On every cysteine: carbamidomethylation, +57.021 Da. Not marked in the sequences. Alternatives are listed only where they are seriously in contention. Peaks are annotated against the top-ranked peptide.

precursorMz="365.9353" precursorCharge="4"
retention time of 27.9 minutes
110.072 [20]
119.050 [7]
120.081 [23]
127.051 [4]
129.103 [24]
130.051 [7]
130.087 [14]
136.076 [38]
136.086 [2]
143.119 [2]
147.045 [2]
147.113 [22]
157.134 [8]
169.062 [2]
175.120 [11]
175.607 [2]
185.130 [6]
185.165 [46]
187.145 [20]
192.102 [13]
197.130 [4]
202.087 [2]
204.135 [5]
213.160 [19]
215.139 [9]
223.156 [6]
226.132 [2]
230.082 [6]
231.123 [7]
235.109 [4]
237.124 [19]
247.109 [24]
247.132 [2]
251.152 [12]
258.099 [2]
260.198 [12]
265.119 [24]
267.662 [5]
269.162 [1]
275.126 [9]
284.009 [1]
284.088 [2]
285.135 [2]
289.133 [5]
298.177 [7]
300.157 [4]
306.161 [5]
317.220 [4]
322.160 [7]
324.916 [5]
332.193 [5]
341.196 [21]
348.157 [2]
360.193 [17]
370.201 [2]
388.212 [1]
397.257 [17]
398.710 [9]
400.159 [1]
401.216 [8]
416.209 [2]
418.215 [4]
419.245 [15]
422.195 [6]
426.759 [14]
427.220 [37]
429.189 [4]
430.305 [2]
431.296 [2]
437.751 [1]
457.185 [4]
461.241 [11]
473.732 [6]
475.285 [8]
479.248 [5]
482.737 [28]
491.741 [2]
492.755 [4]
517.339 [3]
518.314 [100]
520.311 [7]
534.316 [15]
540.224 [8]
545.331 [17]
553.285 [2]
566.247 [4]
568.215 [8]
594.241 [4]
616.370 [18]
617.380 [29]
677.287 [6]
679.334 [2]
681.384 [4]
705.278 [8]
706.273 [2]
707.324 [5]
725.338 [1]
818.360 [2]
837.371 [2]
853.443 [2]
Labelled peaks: 147.113 -> y(1) | 260.198 -> y(2) | 397.257 -> y(3) | 534.316 -> y(4) | 267.662 -> y(4)(2+) | 681.384 -> y(5) | 341.196 -> y(5)(2+) | 398.710 -> y(6)(2+) | 853.443 -> y(7) | 427.220 -> y(7)(2+) | 491.741 -> y(8)(2+) | 265.119 -> b(2) | 479.248 -> b(4) | 129.103 -> y(1)-H2O | 130.087 -> y(1)-NH3 | 418.215 -> y(7)-H2O(2+) | 482.737 -> y(8)-H2O(2+) | 247.109 -> b(2)-H2O | 360.193 -> b(3)-H2O | 461.241 -> b(4)-H2O | 237.124 -> a(2) | 388.212 -> internal HHL | 400.159 -> internal DFH | 422.195 -> internal FHH | 457.185 -> internal GDFH | 110.072 -> imm H | 120.081 -> imm F | 136.076 -> imm Y
Call: YTLTEGDFHHLK
Match confidence: secure
Calculated mass: 1459.7096 Da; Share of listed intensity explained: 42%; Bonds covered: 9 of 11; Source protein: Voltage-dependent calcium channel beta subunit-associated regulatory protein (CBARP, Q8N350); Location: 153-164

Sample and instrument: Origin (species): Homo sapiens. Protease used: trypsin. The peptide ions were fragmented by HCD.